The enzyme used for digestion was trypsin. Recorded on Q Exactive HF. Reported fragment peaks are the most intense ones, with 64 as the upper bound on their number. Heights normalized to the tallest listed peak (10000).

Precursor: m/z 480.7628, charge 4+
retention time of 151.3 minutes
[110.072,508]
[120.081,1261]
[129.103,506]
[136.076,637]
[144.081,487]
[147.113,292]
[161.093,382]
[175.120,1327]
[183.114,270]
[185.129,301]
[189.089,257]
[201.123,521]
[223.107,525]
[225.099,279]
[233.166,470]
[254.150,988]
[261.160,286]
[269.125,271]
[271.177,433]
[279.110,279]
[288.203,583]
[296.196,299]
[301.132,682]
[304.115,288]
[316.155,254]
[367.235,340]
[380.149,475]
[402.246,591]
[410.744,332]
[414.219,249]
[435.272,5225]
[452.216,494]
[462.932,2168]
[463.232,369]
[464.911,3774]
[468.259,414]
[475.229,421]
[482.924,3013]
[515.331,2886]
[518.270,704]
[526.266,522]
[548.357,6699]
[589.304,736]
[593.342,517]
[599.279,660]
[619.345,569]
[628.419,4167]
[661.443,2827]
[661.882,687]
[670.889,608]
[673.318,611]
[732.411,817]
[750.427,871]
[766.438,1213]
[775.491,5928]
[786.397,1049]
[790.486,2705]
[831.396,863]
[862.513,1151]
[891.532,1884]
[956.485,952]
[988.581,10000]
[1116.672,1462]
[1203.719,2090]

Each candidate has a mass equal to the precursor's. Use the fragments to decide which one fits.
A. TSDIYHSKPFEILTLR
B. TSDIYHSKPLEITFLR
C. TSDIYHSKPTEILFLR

(C)
Matched b and y ions per candidate: 9 for A, 10 for B and 13 for C.

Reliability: high, 99%
Labelled peaks: 110.072 Imm-H | 120.081 Imm-F | 136.076 Imm-Y | 161.093 a2 | 175.120 y1 | 189.089 b2 | 225.099 HS internal | 233.166 LF-CO internal | 261.160 LF internal | 271.177 y2-NH3 | 288.203 y2 | 301.132 YH internal | 304.115 b3 | 435.272 y3 | 548.357 y4 | 661.443 y5 | 661.882 y11-H2O²⁺ | 670.889 y11²⁺ | 790.486 y6 | 891.532 y7 | 988.581 y8 | 1116.672 y9 | 1203.719 y10